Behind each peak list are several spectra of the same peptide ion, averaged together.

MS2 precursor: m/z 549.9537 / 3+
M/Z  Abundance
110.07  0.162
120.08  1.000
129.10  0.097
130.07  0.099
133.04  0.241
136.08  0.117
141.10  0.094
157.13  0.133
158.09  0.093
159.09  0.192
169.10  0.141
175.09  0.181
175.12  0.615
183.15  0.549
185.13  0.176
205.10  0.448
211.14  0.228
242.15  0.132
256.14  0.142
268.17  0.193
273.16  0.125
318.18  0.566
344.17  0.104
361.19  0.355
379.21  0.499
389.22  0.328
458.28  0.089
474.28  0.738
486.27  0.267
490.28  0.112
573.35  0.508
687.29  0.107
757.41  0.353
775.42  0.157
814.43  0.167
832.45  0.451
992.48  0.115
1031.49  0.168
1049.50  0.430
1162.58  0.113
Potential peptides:
#1 FGLAPLGC(+57.02)GW(+15.99)VIWR	99%
Elemental formula: C79H114N20O17S | Bonds covered: 11 of 13 | Order taken from the database: F1-G2, I12-W13
Annotated peaks:
175.12 y1
474.28 y3
573.35 y4
775.42 y5
832.45 y6
992.48 y7
1049.50 y8
1162.58 y9
205.10 b2
318.18 b3
389.22 b4
486.27 b5
158.09 y1-NH3
344.17 y2-NH3
458.28 a5
141.10 internal AP-CO
157.13 internal LA-CO
169.10 internal AP
183.15 internal PL-CO
185.13 internal LA
211.14 internal PL
242.15 internal GLA
268.17 internal PLG
687.29 internal PLGC(+57.02)GW(+15.99)
120.08 imm(F)
133.04 imm(C(cam))
159.09 imm(W)

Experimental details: Material from Escherichia coli was analysed. The method of fragmentation was HCD.